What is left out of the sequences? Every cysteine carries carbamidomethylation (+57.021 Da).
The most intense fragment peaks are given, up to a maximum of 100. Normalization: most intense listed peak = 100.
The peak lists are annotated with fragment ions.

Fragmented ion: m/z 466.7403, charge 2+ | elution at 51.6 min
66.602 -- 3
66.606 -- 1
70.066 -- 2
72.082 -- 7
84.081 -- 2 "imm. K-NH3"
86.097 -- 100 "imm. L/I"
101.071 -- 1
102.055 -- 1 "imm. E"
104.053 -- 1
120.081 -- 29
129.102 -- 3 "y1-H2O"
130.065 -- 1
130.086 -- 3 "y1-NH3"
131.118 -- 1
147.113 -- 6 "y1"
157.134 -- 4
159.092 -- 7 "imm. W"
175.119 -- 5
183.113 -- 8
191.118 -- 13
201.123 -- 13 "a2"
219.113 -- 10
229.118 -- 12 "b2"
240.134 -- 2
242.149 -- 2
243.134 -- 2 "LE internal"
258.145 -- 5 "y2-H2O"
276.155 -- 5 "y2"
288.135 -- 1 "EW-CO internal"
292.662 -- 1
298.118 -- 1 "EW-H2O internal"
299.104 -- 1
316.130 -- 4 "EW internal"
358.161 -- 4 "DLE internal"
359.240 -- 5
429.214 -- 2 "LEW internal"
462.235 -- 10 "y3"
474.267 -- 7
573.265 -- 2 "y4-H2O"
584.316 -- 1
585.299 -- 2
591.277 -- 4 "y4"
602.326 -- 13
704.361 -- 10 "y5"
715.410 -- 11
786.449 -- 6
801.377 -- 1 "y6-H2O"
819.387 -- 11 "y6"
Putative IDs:
- LDLEWEK | very high
Modifications: none
Calculated monoisotopic mass: 931.4651 Da
Bond coverage: 6 of 6
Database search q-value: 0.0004
From protein: DUF2911 domain-containing protein (MXAN_6196, Q1CZ46)
Residues: 165-171
Protein's organism: Myxococcus xanthus
Order not fixed by the main ion series: none

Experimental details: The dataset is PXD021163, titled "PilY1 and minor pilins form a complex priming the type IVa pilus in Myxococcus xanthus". The sample under study is from Myxococcus xanthus DK 1622. Recorded for this sample: strain: DK1622 derivative. Protease used: trypsin. Instrument used: Q Exactive.